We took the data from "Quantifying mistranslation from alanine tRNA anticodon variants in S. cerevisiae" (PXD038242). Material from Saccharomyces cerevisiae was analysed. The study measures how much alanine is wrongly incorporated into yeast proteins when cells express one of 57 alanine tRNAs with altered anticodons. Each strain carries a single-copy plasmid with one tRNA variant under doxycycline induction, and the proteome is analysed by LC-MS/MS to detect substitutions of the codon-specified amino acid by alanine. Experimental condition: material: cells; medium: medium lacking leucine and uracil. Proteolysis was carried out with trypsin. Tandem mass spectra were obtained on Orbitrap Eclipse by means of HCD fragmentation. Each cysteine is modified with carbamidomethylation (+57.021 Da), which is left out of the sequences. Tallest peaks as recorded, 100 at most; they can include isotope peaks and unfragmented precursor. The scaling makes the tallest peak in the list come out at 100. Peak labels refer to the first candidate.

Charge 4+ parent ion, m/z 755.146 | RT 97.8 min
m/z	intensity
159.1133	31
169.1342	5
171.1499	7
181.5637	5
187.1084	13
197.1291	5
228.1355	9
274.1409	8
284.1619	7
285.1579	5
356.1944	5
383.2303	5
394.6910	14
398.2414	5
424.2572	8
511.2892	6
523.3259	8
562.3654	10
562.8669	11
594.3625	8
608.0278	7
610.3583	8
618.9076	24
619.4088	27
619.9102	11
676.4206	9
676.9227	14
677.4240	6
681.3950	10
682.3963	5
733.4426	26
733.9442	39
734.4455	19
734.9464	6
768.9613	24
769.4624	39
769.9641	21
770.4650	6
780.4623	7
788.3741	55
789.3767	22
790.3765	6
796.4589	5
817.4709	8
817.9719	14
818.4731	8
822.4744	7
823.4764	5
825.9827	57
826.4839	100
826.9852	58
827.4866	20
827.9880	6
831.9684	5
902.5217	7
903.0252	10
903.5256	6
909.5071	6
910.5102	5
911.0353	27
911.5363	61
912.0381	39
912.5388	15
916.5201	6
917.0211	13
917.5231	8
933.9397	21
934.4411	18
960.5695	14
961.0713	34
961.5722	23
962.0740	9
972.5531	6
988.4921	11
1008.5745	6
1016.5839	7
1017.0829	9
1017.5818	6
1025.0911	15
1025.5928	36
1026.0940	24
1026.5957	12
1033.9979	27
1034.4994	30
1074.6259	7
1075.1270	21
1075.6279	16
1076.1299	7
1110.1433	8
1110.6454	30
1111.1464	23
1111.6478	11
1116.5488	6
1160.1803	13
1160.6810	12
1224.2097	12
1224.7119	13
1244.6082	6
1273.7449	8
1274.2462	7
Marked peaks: y6 788.37, y6++ 394.69, y8 +SL 988.49, y9 +Q 1116.55, y10 +Q 1244.61, b8 972.55, y6 13C 789.38, y6 13C2 790.38
Call: IVQYINK[+42.0106]AVEFAQQVQQSLPK[+42.0106]DACR (uncertain, 40%)
Neutral mass: 3016.555 Da